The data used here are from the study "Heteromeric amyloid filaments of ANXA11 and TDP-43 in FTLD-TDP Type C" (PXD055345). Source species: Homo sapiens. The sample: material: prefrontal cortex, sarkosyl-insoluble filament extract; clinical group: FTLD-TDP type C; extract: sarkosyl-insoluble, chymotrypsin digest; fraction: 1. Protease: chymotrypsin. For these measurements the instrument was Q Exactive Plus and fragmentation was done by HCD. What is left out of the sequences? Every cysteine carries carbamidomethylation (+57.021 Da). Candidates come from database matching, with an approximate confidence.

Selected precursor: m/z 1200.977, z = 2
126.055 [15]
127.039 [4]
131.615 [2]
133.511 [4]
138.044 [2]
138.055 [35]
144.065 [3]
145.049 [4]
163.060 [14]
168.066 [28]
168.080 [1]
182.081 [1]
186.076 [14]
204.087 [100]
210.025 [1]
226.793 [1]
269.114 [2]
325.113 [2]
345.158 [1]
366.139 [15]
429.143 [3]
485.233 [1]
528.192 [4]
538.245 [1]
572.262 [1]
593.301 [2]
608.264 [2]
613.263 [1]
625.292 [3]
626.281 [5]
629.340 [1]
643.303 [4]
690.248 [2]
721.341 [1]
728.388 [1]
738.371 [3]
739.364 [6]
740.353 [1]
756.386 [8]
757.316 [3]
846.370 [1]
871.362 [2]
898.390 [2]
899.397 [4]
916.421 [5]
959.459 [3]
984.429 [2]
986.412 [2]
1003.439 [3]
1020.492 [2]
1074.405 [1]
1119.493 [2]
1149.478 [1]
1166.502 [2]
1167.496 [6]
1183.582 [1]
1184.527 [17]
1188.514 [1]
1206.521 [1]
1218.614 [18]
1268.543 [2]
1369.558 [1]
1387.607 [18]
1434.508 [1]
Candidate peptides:
1. AEIN(+1216.42)GSALCSY - strong
Elemental formula: C95H153N15O54S
Calculated monoisotopic mass: 2399.9408 Da
Matched intensity: 74%
Protein: Choline transporter-like protein 1 (SLC44A1, Q8WWI5)
Location: 132-142
Organism: Homo sapiens
Order taken from the database: A1-E2
Matched peaks: 138.055 HexNAc fragment oxonium, 144.065 HexNAc fragment oxonium, 168.066 HexNAc-2H2O oxonium, 182.081 y(1), 186.076 HexNAc-H2O oxonium, 204.087 HexNAc oxonium, 269.114 y(2), 345.158 int. ALC, 366.139 HexHexNAc oxonium, 429.143 y(3), 485.233 b(5), 528.192 Hex2HexNAc oxonium, 572.262 b(6), 613.263 y(5), 625.292 b(7)-H2O, 626.281 b(7)-NH3, 643.303 b(7), 728.388 a(8), 738.371 b(8)-H2O, 739.364 b(8)-NH3, 756.386 b(8), 757.316 y(7), 871.362 y(8), 899.397 b(9)-NH3, 916.421 b(9), 984.429 y(9), 986.412 b(10)-NH3, 1003.439 b(10), 1184.527 Y0, 1387.607 Y1